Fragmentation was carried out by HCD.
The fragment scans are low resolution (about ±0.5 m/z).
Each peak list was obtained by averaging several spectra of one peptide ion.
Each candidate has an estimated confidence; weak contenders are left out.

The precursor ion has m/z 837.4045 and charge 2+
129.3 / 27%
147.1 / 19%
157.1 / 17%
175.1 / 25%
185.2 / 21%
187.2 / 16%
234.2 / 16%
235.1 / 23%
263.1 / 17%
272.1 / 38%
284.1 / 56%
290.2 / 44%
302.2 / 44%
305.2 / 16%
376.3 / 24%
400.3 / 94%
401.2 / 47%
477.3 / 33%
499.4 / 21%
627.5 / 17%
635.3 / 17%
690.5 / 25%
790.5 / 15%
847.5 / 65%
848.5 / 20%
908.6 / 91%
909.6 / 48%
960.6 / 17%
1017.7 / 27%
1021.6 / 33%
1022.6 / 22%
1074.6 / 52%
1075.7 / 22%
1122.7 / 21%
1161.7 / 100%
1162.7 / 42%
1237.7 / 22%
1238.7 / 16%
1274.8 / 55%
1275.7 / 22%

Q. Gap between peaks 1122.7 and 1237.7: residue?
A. It works out to 115.0, which fits aspartate (D) (residue mass 115.0).

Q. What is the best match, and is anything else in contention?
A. SSDFDTIAFNVTAASK (prob. 0.99)

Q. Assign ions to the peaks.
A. 147.1 a2+ or y1+, 157.1 b2-H2O+, 175.1 b2+, 234.2 y2+, 272.1 b3-H2O+, 290.2 b3+, 305.2 y3+, 376.3 y4+, 477.3 y5+, 635.3 b6-H2O+, 690.5 y7+, 908.6 y9+, 909.6 y9+ isotope, 1021.6 y10+, 1022.6 y10+ isotope, 1122.7 y11+, 1237.7 y12+, 1238.7 y12+ isotope

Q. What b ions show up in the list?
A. b2 and b3.

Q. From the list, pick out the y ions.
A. y2, y3, y4, y5, y7, y9, y10, y11 and y12.